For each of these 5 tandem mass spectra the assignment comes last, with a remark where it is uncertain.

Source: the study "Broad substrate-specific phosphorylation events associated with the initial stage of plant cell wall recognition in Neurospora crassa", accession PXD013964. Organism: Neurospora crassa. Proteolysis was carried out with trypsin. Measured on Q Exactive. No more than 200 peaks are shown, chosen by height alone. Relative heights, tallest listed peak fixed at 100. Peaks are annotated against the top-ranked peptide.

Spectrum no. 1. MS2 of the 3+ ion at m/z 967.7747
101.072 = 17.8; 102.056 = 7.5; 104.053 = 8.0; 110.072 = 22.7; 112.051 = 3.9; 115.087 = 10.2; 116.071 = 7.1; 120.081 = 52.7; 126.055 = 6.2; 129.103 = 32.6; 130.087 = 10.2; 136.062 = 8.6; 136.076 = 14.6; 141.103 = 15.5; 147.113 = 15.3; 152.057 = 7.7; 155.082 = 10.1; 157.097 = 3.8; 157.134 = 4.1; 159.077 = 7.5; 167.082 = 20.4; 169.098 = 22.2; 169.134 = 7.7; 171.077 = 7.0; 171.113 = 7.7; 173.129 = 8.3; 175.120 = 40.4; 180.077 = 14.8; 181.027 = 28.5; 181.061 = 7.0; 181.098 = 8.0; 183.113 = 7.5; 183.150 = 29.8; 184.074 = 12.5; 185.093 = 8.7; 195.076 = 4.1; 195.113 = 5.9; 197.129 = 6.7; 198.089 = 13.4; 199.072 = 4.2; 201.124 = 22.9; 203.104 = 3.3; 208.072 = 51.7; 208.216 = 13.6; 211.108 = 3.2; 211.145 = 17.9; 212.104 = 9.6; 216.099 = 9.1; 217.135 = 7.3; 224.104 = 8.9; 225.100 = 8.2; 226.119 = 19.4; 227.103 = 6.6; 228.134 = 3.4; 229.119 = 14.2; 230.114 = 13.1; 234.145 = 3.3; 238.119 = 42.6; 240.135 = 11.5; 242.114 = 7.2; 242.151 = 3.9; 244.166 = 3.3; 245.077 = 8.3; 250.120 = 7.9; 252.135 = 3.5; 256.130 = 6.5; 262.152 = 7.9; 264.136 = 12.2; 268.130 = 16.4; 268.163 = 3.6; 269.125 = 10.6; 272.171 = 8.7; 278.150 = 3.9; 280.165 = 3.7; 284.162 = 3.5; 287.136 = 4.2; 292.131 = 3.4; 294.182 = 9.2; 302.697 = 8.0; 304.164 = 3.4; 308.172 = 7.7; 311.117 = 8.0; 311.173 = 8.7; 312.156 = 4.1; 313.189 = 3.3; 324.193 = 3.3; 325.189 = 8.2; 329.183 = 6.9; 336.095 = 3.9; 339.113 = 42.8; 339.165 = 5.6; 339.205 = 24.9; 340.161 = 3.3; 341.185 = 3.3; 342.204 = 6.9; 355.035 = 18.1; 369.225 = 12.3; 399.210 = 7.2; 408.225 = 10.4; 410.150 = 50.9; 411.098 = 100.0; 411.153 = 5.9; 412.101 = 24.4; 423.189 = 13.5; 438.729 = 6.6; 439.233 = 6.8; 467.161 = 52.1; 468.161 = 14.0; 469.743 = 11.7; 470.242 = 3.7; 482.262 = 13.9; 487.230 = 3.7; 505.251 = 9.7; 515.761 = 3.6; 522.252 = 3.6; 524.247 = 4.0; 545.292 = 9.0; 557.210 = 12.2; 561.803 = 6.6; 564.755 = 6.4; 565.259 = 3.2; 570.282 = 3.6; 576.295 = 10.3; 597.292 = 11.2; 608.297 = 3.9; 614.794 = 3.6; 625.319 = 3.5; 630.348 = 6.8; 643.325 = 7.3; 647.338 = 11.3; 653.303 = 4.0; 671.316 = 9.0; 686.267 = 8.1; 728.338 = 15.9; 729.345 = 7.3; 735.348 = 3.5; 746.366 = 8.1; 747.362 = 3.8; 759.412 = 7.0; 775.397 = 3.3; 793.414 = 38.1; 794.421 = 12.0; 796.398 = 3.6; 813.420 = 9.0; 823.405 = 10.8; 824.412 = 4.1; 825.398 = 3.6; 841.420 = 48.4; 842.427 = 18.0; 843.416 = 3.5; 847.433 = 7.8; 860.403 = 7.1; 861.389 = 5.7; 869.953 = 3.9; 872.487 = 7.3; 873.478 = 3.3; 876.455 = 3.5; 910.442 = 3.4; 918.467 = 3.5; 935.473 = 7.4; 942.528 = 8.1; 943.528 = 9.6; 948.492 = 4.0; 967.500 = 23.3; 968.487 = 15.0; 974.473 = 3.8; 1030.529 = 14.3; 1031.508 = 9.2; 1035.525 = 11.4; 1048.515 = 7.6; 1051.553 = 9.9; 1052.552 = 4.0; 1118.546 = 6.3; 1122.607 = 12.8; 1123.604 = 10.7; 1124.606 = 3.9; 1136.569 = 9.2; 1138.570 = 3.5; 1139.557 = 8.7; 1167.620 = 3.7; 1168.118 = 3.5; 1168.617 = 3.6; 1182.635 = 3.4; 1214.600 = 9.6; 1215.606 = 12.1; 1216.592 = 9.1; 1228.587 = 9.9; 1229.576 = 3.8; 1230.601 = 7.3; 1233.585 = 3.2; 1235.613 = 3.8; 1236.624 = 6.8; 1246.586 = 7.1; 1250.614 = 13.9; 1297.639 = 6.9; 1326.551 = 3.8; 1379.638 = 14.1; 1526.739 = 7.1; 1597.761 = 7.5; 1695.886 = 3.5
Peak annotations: [(147.113, "y1"), (294.182, "y2"), (482.262, "y4"), (597.292, "y5"), (793.414, "y7"), (171.113, "b2"), (308.172, "b3"), (524.247, "b5"), (671.316, "b6"), (728.338, "b7"), (841.420, "b8"), (469.743, "b9++"), (1051.553, "b10"), (129.103, "y1-H2O"), (130.087, "y1-NH3"), (775.397, "y7-H2O"), (876.455, "y8-H2O"), (438.729, "y8-H2O++"), (1030.529, "y10-H2O"), (1031.508, "y10-NH3"), (515.761, "y10-H2O++"), (653.303, "b6-H2O"), (823.405, "b8-H2O"), (643.325, "a6"), (238.119, "internal-TPG-H2O"), (240.135, "internal-AAP"), (256.130, "internal-TPG"), (312.156, "internal-PVD"), (336.095, "internal-APS[+79.9663]"), (339.205, "internal-PIQ"), (101.072, "imm Q"), (102.056, "imm E"), (110.072, "imm H"), (120.081, "imm F"), (439.233, "y8-H2O++ iso1"), (470.242, "b9++ iso1"), (729.345, "b7 iso1"), (794.421, "y7 iso1"), (824.412, "b8-H2O iso1"), (842.427, "b8 iso1"), (1052.552, "b10 iso1")]
Possible identities: {"LGHSEFGLPIQS[+79.9663]AAPS[+79.9663]TPGTPVDSTFK": "low, 40%", "LGHSEFGLPIQS[+79.9663]AAPST[+79.9663]PGTPVDSTFK": "very low, 30%", "LGHSEFGLPIQSAAPS[+79.9663]T[+79.9663]PGTPVDSTFK": "very low, 20%"}
Same sequence; the site is what is uncertain.

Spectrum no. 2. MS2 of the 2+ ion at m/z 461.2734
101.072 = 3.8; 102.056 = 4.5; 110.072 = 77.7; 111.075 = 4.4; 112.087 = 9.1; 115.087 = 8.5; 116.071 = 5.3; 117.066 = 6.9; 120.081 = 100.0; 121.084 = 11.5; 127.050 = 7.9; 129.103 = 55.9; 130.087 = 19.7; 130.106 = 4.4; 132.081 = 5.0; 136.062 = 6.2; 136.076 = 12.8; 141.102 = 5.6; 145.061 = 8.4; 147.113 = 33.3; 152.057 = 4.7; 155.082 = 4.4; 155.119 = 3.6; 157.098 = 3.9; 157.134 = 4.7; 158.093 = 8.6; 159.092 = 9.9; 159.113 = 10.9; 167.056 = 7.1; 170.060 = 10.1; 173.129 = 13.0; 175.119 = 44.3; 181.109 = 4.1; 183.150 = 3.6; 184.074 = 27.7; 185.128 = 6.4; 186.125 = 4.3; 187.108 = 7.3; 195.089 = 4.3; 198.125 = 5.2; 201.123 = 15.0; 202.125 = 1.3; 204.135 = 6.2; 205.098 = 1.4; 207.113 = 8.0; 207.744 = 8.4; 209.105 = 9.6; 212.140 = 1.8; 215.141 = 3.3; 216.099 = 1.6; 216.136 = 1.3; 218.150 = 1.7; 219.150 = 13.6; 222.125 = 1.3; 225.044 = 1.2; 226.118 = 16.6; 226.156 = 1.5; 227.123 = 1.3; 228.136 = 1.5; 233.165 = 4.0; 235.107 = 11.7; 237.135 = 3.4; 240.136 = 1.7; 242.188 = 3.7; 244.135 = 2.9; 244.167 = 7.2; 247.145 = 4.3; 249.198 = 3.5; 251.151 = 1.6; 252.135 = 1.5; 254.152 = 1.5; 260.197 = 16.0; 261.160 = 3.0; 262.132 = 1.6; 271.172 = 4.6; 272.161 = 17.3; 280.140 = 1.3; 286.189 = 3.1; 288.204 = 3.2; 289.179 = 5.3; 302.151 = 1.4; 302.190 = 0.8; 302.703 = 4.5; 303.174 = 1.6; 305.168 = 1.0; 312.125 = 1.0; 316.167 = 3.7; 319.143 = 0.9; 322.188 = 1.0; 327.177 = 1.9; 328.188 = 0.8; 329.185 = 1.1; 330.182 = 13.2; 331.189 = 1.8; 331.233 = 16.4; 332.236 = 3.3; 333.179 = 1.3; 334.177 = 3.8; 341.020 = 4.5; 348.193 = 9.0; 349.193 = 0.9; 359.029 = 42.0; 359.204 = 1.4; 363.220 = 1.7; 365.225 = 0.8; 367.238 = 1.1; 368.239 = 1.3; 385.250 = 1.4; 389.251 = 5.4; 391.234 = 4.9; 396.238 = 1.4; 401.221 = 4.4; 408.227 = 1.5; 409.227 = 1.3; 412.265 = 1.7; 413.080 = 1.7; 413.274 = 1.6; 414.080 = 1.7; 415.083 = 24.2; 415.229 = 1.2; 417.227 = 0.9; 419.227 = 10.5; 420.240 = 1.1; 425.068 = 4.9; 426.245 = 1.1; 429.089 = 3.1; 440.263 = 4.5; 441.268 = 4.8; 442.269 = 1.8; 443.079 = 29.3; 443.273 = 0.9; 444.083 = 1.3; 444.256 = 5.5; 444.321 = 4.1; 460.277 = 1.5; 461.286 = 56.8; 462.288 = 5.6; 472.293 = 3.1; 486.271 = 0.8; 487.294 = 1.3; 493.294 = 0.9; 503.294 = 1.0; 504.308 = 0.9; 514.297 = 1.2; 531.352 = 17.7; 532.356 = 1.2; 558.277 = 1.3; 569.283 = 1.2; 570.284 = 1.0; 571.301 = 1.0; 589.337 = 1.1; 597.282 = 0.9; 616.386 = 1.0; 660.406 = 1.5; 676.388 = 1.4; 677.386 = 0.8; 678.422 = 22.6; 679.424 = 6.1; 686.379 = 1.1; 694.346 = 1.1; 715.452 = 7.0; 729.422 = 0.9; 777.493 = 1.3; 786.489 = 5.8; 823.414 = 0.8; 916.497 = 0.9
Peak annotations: [(147.113, "y1"), (260.197, "y2"), (331.233, "y3"), (444.321, "y4"), (531.352, "y5"), (678.422, "y6"), (777.493, "y7"), (389.251, "y7++"), (145.061, "b2"), (129.103, "y1-H2O"), (130.087, "y1-NH3"), (242.188, "y2-H2O"), (660.406, "y6-H2O"), (127.050, "b2-H2O"), (226.118, "b3-H2O"), (117.066, "a2"), (216.136, "a3"), (254.152, "internal-SIA-H2O"), (272.161, "internal-SIA"), (316.167, "internal-SVF-H2O"), (330.182, "internal-FSI-H2O"), (334.177, "internal-SVF"), (348.193, "internal-FSI"), (419.227, "internal-FSIA"), (120.081, "imm F"), (121.084, "imm F iso1"), (130.106, "y1-H2O iso1"), (227.123, "b3-H2O iso1"), (331.189, "internal-FSI-H2O iso1"), (332.236, "y3 iso1"), (349.193, "internal-FSI iso1"), (532.356, "y5 iso1"), (679.424, "y6 iso1")]
Possible identities: {"GSVFSIALK": "high, 99%"}
Matched intensity: 36%

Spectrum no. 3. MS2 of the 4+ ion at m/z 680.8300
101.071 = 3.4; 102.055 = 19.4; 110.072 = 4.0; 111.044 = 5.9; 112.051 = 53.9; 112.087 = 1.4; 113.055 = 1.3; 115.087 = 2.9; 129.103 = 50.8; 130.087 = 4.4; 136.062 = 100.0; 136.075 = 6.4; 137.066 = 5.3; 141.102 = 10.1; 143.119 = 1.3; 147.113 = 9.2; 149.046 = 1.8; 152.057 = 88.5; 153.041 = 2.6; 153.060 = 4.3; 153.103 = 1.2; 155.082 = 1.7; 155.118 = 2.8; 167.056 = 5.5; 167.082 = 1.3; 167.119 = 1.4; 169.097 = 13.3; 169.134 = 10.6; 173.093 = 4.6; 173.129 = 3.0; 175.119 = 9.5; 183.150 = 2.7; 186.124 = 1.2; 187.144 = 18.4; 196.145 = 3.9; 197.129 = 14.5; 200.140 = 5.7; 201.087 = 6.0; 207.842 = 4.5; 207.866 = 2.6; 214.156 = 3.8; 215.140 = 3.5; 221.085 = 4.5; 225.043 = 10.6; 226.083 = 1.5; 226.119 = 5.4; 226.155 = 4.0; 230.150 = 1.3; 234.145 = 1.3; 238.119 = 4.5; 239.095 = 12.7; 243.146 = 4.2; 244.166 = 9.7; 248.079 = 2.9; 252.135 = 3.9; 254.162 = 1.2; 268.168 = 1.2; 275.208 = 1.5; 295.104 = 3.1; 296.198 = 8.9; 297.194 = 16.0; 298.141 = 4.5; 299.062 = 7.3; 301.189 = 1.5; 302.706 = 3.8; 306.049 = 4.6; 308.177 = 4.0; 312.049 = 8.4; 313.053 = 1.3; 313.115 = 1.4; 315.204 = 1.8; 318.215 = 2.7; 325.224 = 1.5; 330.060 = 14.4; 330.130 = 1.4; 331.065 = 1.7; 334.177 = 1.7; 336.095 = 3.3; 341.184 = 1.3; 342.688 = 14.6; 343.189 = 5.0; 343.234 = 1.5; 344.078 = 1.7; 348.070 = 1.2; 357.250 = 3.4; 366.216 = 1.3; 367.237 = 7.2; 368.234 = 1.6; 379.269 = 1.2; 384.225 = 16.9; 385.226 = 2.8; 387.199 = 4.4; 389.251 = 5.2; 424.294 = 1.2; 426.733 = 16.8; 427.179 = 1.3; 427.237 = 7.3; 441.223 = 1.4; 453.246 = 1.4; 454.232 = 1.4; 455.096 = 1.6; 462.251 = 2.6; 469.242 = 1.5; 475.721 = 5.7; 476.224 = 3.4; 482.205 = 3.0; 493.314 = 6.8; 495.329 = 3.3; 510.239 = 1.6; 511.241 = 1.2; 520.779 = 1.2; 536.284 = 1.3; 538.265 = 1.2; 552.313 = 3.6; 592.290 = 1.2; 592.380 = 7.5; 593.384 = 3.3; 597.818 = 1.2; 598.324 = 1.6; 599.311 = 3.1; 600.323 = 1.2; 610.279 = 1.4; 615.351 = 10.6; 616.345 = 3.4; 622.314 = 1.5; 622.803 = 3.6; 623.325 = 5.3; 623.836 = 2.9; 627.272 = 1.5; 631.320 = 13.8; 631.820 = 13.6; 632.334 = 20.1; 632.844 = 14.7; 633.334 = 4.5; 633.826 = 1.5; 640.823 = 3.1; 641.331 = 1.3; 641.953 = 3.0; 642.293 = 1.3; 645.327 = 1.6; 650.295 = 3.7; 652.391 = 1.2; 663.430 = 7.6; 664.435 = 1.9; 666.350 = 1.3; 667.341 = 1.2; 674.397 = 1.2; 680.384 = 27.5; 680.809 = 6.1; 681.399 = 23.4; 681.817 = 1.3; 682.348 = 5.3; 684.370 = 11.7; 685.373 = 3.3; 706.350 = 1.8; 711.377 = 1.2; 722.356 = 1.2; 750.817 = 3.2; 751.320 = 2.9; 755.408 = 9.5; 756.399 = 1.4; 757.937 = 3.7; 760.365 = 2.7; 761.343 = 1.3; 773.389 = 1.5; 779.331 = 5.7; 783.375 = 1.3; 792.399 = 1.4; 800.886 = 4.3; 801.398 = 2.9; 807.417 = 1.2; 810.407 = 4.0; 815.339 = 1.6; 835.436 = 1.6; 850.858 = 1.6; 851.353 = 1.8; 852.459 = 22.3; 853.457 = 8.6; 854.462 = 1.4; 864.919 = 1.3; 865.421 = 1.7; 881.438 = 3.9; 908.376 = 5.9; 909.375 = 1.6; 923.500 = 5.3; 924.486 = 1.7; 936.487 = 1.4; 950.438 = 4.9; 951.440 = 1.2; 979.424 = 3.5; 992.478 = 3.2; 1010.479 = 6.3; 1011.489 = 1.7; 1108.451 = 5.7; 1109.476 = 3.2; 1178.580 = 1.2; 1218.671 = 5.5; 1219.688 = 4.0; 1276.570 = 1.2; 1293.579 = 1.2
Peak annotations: [(147.113, "y1"), (275.208, "y2"), (389.251, "y3"), (615.351, "y5"), (308.177, "y5++"), (950.438, "y8"), (475.721, "y8++"), (230.150, "b2"), (301.189, "b3"), (482.205, "b4"), (650.295, "b6"), (779.331, "b7"), (908.376, "b8"), (979.424, "b9"), (1108.451, "b10"), (800.886, "b15++"), (129.103, "y1-H2O"), (130.087, "y1-NH3"), (598.324, "y5-NH3"), (684.370, "y6-H3PO4"), (342.688, "y6-H3PO4++"), (755.408, "y7-H3PO4"), (852.459, "y8-H3PO4"), (426.733, "y8-H3PO4++"), (923.500, "y9-H3PO4"), (462.251, "y9-H3PO4++"), (1218.671, "y12-H3PO4"), (757.937, "y15-H3PO4++"), (384.225, "b4-H3PO4"), (552.313, "b6-H3PO4"), (341.184, "b7-H3PO4++"), (810.407, "b8-H3PO4"), (881.438, "b9-H3PO4"), (441.223, "b9-H3PO4++"), (1010.479, "b10-H3PO4"), (1178.580, "b12-H3PO4"), (268.168, "internal-VAP"), (296.198, "internal-PVV"), (297.194, "internal-PAK"), (298.141, "internal-PAE"), (325.224, "internal-KPV"), (330.130, "internal-AEE"), (336.095, "internal-PAS[+79.9663]"), (367.237, "internal-PVVA"), (424.294, "internal-KPVV"), (469.242, "internal-PENK"), (493.314, "internal-PAKPV"), (592.380, "internal-PAKPVV"), (102.055, "imm E"), (343.189, "y6-H3PO4++ iso1"), (385.226, "b4-H3PO4 iso1"), (427.237, "y8-H3PO4++ iso1"), (476.224, "y8++ iso1"), (593.384, "internal-PAKPVV iso1"), (685.373, "y6-H3PO4 iso1"), (853.457, "y8-H3PO4 iso1"), (854.462, "y8-H3PO4 iso2"), (909.375, "b8 iso1"), (951.440, "y8 iso1"), (1011.489, "b10-H3PO4 iso1")]
Possible identities: {"KTAT[+79.9663]PAEEAEPAKPVVAPAS[+79.9663]PENKK": "medium, 80%", "KT[+79.9663]ATPAEEAEPAKPVVAPAS[+79.9663]PENKK": "very low, 20%"}
Same sequence; the site is what is uncertain.

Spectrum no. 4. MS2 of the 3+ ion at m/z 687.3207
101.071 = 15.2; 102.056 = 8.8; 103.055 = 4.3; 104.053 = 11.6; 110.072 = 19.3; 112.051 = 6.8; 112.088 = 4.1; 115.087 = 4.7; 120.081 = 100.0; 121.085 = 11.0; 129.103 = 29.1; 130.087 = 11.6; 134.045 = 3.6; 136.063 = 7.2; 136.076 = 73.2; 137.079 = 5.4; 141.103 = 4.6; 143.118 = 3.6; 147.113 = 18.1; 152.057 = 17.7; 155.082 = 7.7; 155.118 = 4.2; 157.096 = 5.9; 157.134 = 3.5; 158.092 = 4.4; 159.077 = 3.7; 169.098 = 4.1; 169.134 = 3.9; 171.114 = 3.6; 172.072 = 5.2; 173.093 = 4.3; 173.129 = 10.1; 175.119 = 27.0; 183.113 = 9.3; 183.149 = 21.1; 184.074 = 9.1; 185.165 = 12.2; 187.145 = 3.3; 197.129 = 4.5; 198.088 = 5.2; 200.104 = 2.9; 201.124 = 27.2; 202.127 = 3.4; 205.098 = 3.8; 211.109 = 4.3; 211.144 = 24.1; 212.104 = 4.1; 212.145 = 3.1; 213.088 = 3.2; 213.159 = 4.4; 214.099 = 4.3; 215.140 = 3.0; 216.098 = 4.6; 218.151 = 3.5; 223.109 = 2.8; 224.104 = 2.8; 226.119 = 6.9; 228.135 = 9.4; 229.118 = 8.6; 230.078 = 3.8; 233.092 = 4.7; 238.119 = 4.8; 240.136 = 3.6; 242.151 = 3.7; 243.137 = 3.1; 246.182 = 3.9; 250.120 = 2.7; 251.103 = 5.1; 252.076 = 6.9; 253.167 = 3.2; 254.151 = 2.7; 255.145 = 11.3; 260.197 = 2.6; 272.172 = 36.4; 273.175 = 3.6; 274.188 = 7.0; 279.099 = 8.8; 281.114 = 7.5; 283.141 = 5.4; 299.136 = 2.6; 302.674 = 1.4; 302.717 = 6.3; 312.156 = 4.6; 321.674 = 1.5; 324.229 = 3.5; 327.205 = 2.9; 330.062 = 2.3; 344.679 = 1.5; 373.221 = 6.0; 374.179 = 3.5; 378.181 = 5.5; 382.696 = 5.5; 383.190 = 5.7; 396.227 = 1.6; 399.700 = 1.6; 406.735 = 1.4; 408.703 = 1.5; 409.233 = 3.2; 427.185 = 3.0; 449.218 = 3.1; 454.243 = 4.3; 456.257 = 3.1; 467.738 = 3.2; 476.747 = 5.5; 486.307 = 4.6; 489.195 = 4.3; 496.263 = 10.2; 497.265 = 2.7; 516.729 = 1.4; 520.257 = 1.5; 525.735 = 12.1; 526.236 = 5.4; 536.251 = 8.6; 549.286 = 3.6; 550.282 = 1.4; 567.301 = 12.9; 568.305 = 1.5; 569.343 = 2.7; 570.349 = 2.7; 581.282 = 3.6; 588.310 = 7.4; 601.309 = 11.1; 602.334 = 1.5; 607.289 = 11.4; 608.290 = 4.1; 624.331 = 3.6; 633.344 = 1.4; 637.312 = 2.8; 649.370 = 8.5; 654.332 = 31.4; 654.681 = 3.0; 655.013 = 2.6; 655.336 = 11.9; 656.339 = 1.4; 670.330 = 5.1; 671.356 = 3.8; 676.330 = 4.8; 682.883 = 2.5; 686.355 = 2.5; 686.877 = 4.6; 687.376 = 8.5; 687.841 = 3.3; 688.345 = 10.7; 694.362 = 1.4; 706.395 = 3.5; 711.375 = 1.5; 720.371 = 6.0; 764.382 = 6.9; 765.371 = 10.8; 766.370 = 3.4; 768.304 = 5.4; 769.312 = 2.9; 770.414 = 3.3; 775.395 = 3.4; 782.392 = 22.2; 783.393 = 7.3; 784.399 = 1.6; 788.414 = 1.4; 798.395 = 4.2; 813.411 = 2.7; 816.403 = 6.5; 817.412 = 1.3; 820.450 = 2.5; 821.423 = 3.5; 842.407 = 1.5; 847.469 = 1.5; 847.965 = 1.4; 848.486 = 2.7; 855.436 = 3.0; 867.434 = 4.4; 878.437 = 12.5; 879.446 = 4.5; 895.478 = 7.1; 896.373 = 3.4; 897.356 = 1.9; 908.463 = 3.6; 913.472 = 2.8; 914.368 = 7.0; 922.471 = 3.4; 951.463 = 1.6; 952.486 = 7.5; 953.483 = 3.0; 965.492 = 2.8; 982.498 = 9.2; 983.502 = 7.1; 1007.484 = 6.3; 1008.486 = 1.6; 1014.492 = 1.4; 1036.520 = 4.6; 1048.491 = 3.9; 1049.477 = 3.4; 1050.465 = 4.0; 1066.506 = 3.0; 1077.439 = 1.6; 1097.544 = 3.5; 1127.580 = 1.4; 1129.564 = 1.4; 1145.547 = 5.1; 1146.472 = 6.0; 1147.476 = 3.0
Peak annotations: [(175.119, "y1"), (272.172, "y2"), (409.233, "y3"), (496.263, "y4"), (567.301, "y5"), (654.332, "y6"), (782.392, "y7"), (895.478, "y8"), (982.498, "y9"), (637.312, "y11++"), (914.368, "b7"), (1077.439, "b8"), (158.092, "y1-NH3"), (255.145, "y2-NH3"), (549.286, "y5-H2O"), (764.382, "y7-H2O"), (765.371, "y7-NH3"), (382.696, "y7-H2O++"), (383.190, "y7-NH3++"), (253.167, "b2-NH3"), (454.243, "b4-H3PO4"), (601.309, "b5-H3PO4"), (768.304, "b6-H2O"), (344.679, "b6-H3PO4++"), (816.403, "b7-H3PO4"), (896.373, "b7-H2O"), (897.356, "b7-NH3"), (408.703, "b7-H3PO4++"), (1066.506, "b9-H3PO4"), (1146.472, "b9-H2O"), (159.077, "internal-SA"), (173.129, "internal-SL-CO"), (183.113, "internal-SL-H2O"), (198.088, "internal-SQ-H2O"), (201.124, "internal-SL"), (216.098, "internal-SQ"), (223.109, "internal-YS-CO"), (233.092, "internal-YS-H2O"), (242.151, "internal-LQ"), (251.103, "internal-YS"), (101.071, "imm Q"), (110.072, "imm H"), (112.088, "imm R-NH3"), (120.081, "imm F"), (136.076, "imm Y"), (121.085, "imm F iso1"), (137.079, "imm Y iso1"), (202.127, "internal-SL iso1"), (273.175, "y2 iso1"), (497.265, "y4 iso1"), (568.305, "y5 iso1"), (655.336, "y6 iso1"), (656.339, "y6 iso2"), (766.370, "y7-NH3 iso1"), (769.312, "b6-H2O iso1"), (783.393, "y7 iso1"), (784.399, "y7 iso2"), (817.412, "b7-H3PO4 iso1"), (983.502, "y9 iso1"), (1147.476, "b9-H2O iso1")]
Possible identities: {"IRDS[+79.9663]FSQYSLQSASHPR at M+1": "fairly high, 90%"}
Matched intensity: 47%

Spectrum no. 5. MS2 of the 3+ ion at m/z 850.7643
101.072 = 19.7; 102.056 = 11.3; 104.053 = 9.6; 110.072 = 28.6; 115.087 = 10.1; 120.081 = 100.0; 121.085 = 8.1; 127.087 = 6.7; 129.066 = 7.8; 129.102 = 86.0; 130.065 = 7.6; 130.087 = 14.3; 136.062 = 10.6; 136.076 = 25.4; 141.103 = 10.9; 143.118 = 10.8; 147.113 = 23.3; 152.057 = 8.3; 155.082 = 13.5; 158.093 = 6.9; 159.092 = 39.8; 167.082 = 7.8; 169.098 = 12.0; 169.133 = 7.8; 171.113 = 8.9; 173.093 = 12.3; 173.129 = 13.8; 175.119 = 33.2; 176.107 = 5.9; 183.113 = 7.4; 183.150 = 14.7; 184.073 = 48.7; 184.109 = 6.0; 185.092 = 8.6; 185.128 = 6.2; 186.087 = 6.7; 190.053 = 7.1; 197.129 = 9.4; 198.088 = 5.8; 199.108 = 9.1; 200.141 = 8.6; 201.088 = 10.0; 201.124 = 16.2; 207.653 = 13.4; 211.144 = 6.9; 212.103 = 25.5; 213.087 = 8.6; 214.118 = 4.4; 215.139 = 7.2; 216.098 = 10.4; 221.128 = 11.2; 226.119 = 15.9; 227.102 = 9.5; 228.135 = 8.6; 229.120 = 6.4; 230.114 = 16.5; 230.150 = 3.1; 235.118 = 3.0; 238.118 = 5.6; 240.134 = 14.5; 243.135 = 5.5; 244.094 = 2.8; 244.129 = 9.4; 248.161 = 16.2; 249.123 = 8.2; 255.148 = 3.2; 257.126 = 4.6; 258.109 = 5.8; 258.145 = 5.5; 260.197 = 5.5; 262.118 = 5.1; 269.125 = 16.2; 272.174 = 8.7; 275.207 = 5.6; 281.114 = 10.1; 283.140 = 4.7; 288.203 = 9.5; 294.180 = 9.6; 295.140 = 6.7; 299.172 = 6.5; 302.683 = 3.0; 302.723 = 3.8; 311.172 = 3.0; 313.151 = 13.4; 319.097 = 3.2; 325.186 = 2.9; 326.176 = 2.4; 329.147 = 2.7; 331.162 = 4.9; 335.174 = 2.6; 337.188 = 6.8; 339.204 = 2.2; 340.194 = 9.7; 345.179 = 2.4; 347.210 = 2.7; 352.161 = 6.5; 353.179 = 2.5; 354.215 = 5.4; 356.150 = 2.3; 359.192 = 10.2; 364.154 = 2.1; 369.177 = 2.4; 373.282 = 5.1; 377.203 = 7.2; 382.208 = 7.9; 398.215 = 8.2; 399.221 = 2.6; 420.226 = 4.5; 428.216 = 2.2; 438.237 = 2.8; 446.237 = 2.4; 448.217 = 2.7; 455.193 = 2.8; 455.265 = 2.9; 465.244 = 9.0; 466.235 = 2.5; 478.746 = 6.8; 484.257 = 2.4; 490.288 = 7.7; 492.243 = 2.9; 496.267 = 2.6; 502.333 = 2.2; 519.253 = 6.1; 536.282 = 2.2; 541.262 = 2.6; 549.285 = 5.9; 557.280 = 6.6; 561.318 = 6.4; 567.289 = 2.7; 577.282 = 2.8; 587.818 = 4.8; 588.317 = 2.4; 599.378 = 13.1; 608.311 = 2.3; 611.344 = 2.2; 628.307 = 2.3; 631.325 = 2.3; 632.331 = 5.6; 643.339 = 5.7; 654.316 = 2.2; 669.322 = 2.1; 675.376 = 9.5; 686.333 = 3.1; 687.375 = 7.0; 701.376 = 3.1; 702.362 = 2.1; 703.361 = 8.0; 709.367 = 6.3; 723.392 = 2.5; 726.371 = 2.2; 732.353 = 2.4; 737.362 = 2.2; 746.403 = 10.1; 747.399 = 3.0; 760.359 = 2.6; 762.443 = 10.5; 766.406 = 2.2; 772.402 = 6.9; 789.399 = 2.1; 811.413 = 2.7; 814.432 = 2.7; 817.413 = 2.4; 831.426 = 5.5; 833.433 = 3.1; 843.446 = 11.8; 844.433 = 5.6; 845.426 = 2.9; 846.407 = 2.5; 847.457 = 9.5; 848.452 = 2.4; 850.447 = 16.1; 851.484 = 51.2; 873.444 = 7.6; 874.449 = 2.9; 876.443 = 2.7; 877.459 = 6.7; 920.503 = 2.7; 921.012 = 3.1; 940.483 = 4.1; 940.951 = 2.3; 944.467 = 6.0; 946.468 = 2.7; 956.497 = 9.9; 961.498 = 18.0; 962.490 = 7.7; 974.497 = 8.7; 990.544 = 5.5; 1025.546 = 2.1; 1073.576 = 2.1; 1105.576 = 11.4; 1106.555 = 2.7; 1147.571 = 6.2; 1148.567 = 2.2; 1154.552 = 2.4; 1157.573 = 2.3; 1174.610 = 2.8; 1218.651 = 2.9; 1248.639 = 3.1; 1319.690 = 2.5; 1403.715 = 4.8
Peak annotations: [(147.113, "y1"), (248.161, "y2"), (377.203, "y3"), (490.288, "y4"), (561.318, "y5"), (675.376, "y6"), (746.403, "y7"), (847.457, "y8"), (961.498, "y9"), (1147.571, "y10"), (1248.639, "y11"), (249.123, "b2"), (364.154, "b3"), (492.243, "b4"), (760.359, "b7"), (873.444, "b8"), (974.497, "b9"), (1073.576, "b10"), (1174.610, "b11"), (587.818, "b11++"), (1403.715, "b13"), (702.362, "b13++"), (129.102, "y1-H2O"), (130.087, "y1-NH3"), (230.150, "y2-H2O"), (359.192, "y3-H2O"), (944.467, "y9-NH3"), (238.118, "b4-NH3++"), (428.216, "b8-H2O++"), (956.497, "b9-H2O"), (478.746, "b9-H2O++"), (1157.573, "b11-NH3"), (221.128, "a2"), (257.126, "internal-ANA"), (269.125, "internal-PNG"), (299.172, "internal-NAL"), (313.151, "internal-TQT-H2O"), (331.162, "internal-TQT"), (345.179, "internal-TDK"), (382.208, "internal-PNGL"), (101.072, "imm Q"), (102.056, "imm E"), (120.081, "imm F"), (159.092, "imm W"), (121.085, "imm F iso1"), (588.317, "b11++ iso1"), (874.449, "b8 iso1"), (1148.567, "y10 iso1")]
Possible identities: {"FTDKPNGLTVTQTWNTANALETK": "high, 99%"}
Matched intensity: 34%